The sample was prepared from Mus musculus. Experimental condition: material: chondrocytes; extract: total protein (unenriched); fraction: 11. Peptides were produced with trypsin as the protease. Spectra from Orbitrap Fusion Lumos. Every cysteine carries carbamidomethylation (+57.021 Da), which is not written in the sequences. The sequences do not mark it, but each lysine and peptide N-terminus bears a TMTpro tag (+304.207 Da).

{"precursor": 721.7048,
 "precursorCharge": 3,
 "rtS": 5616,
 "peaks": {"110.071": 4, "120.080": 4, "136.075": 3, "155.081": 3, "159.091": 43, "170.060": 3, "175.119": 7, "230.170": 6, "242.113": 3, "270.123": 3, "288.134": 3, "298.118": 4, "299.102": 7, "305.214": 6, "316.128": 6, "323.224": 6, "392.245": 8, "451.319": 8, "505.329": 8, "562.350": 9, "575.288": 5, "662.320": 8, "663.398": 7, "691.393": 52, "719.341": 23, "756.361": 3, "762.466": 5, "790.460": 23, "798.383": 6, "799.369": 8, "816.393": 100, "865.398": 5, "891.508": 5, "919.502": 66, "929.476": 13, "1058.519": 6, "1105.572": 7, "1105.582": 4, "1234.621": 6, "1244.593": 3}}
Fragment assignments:
m/z 155.081: PG internal
m/z 159.091: W immonium
m/z 175.119: y1
m/z 242.113: PGS internal
m/z 288.134: EW-CO internal
m/z 298.118: EW-H2O internal
m/z 305.214: intact tag
m/z 316.128: EW internal
m/z 392.245: b1
m/z 505.329: b2
m/z 562.350: b3
m/z 575.288: y5
m/z 662.320: y6
m/z 663.398: a4
m/z 691.393: b4
m/z 719.341: y7
m/z 762.466: a5
m/z 790.460: b5
m/z 798.383: y8-H2O
m/z 799.369: y8-NH3
m/z 816.393: y8
m/z 891.508: a6
m/z 919.502: b6
m/z 929.476: y9
m/z 1058.519: y10
m/z 1105.582: b7
m/z 1234.621: b8
m/z 1244.593: y11
Best candidate: SLGEVEWELPGSGSQQR (99%)
Modifications: only the fixed ones
Chemical formula: C87[13C]7H148N24[15N]2O32
Calculated mass: 2162.0929 Da
Error: -0.1 ppm
Species: Mus musculus
Observed mass: 2162.093 Da